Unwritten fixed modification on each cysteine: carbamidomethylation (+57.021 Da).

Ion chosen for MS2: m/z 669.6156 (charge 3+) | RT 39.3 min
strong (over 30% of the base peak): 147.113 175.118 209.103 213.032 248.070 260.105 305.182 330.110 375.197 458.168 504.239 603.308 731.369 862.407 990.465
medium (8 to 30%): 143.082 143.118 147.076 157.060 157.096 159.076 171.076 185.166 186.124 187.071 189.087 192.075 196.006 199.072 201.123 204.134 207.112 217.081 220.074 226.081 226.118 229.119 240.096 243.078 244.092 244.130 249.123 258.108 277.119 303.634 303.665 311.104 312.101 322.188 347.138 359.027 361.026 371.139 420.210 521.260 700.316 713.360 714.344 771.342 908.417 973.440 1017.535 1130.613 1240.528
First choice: unassigned

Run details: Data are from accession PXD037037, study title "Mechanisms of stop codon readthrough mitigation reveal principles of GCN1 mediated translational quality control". Species in the dataset: Caenorhabditis elegans and Homo sapiens. Cleaved with trypsin. Note that the data were acquired on Q Exactive HF with HCD fragmentation.